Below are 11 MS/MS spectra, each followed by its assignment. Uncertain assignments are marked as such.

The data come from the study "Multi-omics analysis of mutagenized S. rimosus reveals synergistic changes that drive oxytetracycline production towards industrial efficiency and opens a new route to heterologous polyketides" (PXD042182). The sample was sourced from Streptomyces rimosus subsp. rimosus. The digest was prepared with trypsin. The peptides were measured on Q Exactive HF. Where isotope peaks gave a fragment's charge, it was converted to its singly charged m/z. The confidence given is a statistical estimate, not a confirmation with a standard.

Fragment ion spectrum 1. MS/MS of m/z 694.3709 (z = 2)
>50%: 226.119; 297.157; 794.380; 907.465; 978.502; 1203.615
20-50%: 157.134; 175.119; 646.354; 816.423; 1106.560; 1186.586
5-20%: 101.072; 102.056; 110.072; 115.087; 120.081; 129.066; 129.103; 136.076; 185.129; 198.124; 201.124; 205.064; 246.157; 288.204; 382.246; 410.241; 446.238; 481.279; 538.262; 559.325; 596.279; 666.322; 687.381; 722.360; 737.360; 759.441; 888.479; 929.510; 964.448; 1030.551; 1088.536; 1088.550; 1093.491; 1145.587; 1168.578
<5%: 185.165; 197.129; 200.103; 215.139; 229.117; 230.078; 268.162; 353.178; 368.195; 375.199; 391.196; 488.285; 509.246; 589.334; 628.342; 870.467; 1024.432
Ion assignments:
175.119,y1 +R
391.196,y3 +TD
538.262,y4 +F
666.322,y5 +Q
737.360,y6 +A
794.380,y7 +G
907.465,y8 +I
978.502,y9 +A
1106.560,y10 +Q
1203.615,y11 +P
185.129,b2 +AL
410.241,b4 +PQ
481.279,b5 +A
1088.550,y10-H2O
1186.586,y11-NH3
157.134,a2
382.246,a4
129.066,internal GA
198.124,internal PQ-CO
200.103,internal QA
226.119,internal PQ
297.157,internal PQA
101.072,imm(Q)
120.081,imm(F)
Putative peptide: ALPQAIGAQFTDR 0.99
Elemental formula: C61H98N18O19
Share of listed intensity explained: 67%
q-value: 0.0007
Cleavage: one end was not made by the enzyme
Residues whose order the peaks leave open: A1-L2, T11-D12

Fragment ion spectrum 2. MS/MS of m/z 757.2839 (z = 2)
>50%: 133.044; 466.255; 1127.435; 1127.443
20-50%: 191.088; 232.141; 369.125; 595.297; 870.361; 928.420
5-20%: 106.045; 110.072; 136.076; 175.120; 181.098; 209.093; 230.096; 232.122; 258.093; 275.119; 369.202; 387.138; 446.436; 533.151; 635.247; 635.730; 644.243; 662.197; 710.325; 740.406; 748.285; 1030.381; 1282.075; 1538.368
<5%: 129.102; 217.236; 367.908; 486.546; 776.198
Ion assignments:
175.120,y1 +R
232.141,y2 +G
369.202,y3 +H
466.255,y4 +P
595.297,y5 +E
710.325,y6 +D
870.361,y7 +C[Carbamidomethyl]
1030.381,y8 +C[Carbamidomethyl]
1127.435,y9 +P
644.243,y10++ +C[Carbamidomethyl]
387.138,b3 +EPC[Carbamidomethyl]
635.247,y10-H2O++
635.730,y10-NH3++
209.093,b2-H2O
369.125,b3-H2O
748.285,p-H2O++
230.096,internal PC[Carbamidomethyl]-CO
258.093,internal PC[Carbamidomethyl]
533.151,internal PC[Carbamidomethyl]C[Carbamidomethyl]D
662.197,internal PC[Carbamidomethyl]C[Carbamidomethyl]DE
110.072,imm(H)
133.044,imm(C(cam))
Putative peptide: EPC[Carbamidomethyl]PC[Carbamidomethyl]C[Carbamidomethyl]DEPHGR 0.99
Elemental formula: C58H88N20O22S3
Share of listed intensity explained: 63%
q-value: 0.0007
Residues whose order the peaks leave open: E1-P2

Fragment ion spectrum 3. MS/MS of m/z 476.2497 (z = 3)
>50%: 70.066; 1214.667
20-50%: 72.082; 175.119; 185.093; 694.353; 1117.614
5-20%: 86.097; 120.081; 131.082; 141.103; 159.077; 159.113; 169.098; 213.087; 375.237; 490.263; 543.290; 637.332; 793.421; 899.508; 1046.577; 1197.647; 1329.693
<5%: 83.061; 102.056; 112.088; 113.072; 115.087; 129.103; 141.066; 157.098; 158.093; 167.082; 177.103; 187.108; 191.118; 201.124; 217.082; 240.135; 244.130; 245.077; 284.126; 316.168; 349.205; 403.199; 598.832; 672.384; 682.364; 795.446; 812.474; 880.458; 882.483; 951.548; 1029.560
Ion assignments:
175.119,y1 +R
543.290,y5
812.474,y7 +LR
899.508,y8 +S
1046.577,y9 +F
1117.614,y10 +A
1214.667,y11 +P
1329.693,y12 +D
213.087,b2 +PD
158.093,y1-NH3
682.364,y6-NH3
795.446,y7-NH3
882.483,y8-NH3
1197.647,y11-NH3
598.832,y11-H2O++
185.093,a2
141.103,internal PA-CO
169.098,internal PA
201.124,internal SL
240.135,internal PAA
284.126,internal DPA
316.168,internal PAF
403.199,internal PAFS
672.384,internal PAFSLR
70.066,imm(P)
86.097,imm(L/I)
102.056,imm(E)
112.088,imm(R-NH3)
120.081,imm(F)
Putative peptide: PDPAFSLRPAAER 0.90
Elemental formula: C63H99N19O19
Share of listed intensity explained: 72%
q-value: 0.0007
Cleavage: one end was not made by the enzyme
Residues whose order the peaks leave open: L7-R8, P9-E12

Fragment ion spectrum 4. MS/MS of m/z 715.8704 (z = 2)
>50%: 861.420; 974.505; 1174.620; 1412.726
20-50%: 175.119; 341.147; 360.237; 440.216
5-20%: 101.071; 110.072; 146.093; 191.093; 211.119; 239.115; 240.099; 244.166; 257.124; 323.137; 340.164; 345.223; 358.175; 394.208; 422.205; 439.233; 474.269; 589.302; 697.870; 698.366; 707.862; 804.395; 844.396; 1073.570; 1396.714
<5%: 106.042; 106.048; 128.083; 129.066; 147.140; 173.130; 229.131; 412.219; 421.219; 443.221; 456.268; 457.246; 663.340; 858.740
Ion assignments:
175.119,y1 +R
360.237,y3 +GK
589.302,y5 +NN[Deamidated]
804.395,y7 +SQ
861.420,y8 +G
974.505,y9 +L
1073.570,y10 +V
1174.620,y11 +T
257.124,b2 +QQ
358.175,b3 +T
457.246,b4 +V
844.396,y8-NH3
422.205,y8-H2O++
239.115,b2-H2O
240.099,b2-NH3
340.164,b3-H2O
341.147,b3-NH3
439.233,b4-H2O
440.216,b4-NH3
101.071,a1
229.131,a2
Putative peptide: QQTVLGSQNN[Deamidated]GKR 0.90 or QQTVLGSQN[Deamidated]NGKR 0.05
Elemental formula: C57H99N21O22
Share of listed intensity explained: 65%
Residues whose order the peaks leave open: S7-Q8, N9-N10, G11-K12

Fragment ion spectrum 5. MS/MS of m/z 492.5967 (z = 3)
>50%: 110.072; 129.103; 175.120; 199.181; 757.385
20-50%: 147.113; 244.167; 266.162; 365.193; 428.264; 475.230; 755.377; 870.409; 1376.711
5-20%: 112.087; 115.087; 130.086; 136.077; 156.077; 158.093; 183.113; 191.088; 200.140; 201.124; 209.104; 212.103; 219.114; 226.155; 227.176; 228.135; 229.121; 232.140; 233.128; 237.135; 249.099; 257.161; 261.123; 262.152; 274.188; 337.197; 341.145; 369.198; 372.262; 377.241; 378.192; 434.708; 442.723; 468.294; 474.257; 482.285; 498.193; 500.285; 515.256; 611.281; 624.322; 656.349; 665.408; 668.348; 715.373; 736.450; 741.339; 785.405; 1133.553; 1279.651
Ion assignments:
147.113,y1 +K
244.167,y2 +P
372.262,y3 +K
665.408,y6 +GVH
736.450,y7 +A
1279.651,y11
1376.711,y12 +P
129.103,y1-H2O
130.086,y1-NH3
226.155,y2-H2O
475.230,b9-H2O++
228.135,internal AGV
341.145,internal PNE
365.193,internal AGVH
110.072,imm(H)
136.077,imm(Y)
Putative peptide: VPNEHYAGVHKPK 0.99
Elemental formula: C67H102N20O18
Share of listed intensity explained: 34%
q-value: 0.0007
Cleavage: one end was not made by the enzyme
Residues whose order the peaks leave open: N3-Y6, G8-H10

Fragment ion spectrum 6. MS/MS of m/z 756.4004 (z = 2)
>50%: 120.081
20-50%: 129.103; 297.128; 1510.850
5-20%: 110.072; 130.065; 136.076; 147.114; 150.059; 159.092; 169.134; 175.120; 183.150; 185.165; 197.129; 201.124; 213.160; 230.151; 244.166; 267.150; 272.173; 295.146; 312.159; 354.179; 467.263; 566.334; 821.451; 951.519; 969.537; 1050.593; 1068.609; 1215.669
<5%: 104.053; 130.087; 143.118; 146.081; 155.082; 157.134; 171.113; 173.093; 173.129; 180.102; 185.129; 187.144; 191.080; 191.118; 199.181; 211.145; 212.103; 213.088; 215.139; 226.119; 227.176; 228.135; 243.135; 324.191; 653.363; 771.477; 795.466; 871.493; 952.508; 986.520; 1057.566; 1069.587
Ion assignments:
150.059,y1 +M
297.128,y2 +F
230.151,b2 +TK
969.537,b10
1068.609,b11 +V
1215.669,b12 +F
952.508,b10-NH3
1050.593,b11-H2O
226.119,internal PGA
354.179,internal PGAQ
467.263,internal PGAQI
566.334,internal PGAQIV
104.053,imm(M)
120.081,imm(F)
Putative peptide: TKPGAQIVSSVFFM 0.90
Elemental formula: C70H110N16O19S
Share of listed intensity explained: 43%
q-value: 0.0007
Cleavage: one end was not made by the enzyme
Residues whose order the peaks leave open: T1-K2, P3-S10

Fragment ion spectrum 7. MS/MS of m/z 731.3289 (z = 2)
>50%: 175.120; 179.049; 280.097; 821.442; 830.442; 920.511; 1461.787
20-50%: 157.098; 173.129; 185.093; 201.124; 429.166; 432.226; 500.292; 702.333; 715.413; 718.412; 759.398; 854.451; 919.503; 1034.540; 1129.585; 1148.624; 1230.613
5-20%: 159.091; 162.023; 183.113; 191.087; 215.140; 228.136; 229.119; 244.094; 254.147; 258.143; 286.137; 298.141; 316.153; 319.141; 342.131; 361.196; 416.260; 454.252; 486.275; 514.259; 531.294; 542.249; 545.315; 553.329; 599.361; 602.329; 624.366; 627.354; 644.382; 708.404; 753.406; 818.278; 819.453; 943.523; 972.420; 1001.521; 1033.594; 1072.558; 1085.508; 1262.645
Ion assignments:
179.049,y1 +C[Carbamidomethyl]
280.097,y2 +T
818.278,y7
432.226,b4
545.315,b5 +L
644.382,b6 +V
627.354,b6-NH3
Putative peptide: LGFNLVGYGC[Carbamidomethyl]TTC[Carbamidomethyl] 0.85
Elemental formula: C63H96N16O20S2
Share of listed intensity explained: 16%
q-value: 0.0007
Cleavage: one end was not made by the enzyme
Residues whose order the peaks leave open: L1-N4, G7-T11

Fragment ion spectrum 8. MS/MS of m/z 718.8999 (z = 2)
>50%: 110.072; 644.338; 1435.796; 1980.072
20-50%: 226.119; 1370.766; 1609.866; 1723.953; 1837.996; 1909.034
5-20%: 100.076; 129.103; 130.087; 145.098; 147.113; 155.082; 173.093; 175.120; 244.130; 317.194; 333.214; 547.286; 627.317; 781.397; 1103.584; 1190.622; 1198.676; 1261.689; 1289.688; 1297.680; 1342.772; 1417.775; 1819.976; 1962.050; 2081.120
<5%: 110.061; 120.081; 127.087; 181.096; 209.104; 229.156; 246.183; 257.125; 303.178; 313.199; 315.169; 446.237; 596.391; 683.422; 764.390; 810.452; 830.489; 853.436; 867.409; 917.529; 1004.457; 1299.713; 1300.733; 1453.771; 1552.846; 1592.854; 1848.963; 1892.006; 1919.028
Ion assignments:
147.113,y1 +K
246.183,y2 +V
333.214,y3 +S
596.391,b5
683.422,b6 +S
830.489,b7 +F
917.529,b8 +S
1103.584,b10 +AD
1190.622,b11 +S
1289.688,b12 +V
129.103,y1-H2O
130.087,y1-NH3
229.156,y2-NH3
1261.689,y12-H2O
1435.796,p
120.081,imm(F)
Putative peptide: RLVVQSFSADSVK with an M+1 precursor 0.90
Elemental formula: C63H106N18O20
Share of listed intensity explained: 22%
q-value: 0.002
Residues whose order the peaks leave open: R1-Q5, A9-D10

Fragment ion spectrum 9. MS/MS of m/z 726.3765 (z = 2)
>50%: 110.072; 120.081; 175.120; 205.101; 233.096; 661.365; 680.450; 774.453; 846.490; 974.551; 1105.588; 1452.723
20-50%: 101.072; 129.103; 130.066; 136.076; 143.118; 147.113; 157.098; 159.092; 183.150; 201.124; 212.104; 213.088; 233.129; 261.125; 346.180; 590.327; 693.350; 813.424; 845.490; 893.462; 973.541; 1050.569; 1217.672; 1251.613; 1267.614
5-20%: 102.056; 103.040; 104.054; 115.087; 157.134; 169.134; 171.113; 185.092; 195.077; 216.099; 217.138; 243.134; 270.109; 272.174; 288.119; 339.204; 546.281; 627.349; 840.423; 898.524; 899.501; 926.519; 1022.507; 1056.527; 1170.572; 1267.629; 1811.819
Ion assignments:
175.120,y1 +R
590.327,y5
661.365,y6 +A
774.453,y7 +I
845.490,y8 +A
1105.588,y10 +MQ[Deamidated]
233.096,b2 +TM
346.180,b3 +I
205.101,a2
104.054,imm(M)
846.490,y8 isotope
Putative peptide: TMIMQ[Deamidated]AIANSITR with an M+1 precursor 0.55 or TMIMQAIANSITR with an M+2 precursor 0.35

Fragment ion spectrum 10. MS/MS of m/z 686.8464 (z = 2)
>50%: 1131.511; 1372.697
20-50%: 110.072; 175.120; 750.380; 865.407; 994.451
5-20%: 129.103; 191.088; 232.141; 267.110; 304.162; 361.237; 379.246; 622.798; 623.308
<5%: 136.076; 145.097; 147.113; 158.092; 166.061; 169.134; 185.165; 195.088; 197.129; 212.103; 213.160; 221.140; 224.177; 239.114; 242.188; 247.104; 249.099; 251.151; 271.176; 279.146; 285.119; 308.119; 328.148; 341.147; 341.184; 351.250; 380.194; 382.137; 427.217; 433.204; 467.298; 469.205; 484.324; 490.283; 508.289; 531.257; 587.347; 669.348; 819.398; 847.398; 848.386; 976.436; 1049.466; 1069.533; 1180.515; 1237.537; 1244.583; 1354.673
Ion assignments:
175.120,y1 +R
304.162,y2 +E
433.204,y3 +E
750.380,y6 +GFI
865.407,y7 +N[Deamidated]
994.451,y8 +E
1131.511,y9 +H
1244.583,y10 +L
622.798,y10++
242.188,b2 +KL
379.246,b3 +H
508.289,b4 +E
1069.533,b9
158.092,y1-NH3
847.398,y7-H2O
848.386,y7-NH3
976.436,y8-H2O
224.177,b2-H2O
361.237,b3-H2O
490.283,b4-H2O
351.250,a3
1372.697,p
239.114,internal HE-CO
249.099,internal HE-H2O
251.151,internal LH
267.110,internal HE
380.194,internal LHE
382.137,internal HEN[Deamidated]
110.072,imm(H)
Putative peptide: KLHEN[Deamidated]GFIEER 0.99
Elemental formula: C60H93N17O20
Share of listed intensity explained: 78%
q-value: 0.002
Residues whose order the peaks leave open: G6-I8

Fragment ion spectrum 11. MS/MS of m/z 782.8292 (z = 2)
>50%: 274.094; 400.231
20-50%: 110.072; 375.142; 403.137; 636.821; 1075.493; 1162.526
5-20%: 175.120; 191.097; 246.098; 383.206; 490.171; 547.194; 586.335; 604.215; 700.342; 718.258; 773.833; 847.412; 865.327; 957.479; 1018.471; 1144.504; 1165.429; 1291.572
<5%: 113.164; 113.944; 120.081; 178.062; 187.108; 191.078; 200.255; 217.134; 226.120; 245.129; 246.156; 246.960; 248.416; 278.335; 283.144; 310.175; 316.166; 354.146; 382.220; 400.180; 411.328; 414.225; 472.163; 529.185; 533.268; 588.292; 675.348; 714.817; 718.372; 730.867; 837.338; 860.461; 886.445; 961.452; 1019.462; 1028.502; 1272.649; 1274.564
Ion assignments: none
Putative peptide: unknown